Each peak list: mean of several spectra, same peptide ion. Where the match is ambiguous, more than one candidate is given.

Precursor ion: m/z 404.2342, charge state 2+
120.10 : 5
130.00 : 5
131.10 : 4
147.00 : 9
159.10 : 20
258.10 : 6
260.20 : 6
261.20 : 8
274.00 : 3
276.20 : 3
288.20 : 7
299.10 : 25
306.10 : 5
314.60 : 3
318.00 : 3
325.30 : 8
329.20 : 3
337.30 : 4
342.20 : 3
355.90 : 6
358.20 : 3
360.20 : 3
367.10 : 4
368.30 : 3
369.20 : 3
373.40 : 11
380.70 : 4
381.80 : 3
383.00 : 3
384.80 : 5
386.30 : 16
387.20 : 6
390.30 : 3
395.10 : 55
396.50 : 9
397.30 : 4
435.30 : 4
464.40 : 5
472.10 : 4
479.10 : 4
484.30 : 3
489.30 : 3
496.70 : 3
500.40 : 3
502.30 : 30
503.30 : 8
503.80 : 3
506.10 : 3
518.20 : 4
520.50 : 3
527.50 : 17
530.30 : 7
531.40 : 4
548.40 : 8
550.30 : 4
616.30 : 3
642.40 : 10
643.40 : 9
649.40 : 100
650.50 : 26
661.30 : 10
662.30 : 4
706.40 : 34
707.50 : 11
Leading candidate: TGFELLK - 99%
Calculated monoisotopic mass: 806.4538 Da
Bonds covered: 6 of 6
From protein: DNA mismatch repair protein msh2 (msh2, O74773)
Protein positions: 105-111
Organism: Schizosaccharomyces pombe
Order not fixed by the main ion series: none
Fragment assignments: 120.10 [Imm-F]; 147.00 [y1]; 159.10 [b2]; 260.20 [y2]; 288.20 [b3-18]; 306.10 [b3]; 373.40 [y3]; 395.10 [parent-18(2+)]; 435.30 [b4]; 484.30 [y4-18]; 502.30 [y4]; 503.30 [y4 isotope]; 530.30 [b5-18]; 548.40 [b5]; 649.40 [y5]; 650.50 [y5 isotope]; 661.30 [b6]; 662.30 [b6 isotope]; 706.40 [y6]; 707.50 [y6 isotope]

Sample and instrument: Sample from Schizosaccharomyces pombe. Fragmentation method: CID. Expect fragment mass errors of up to 0.5 m/z.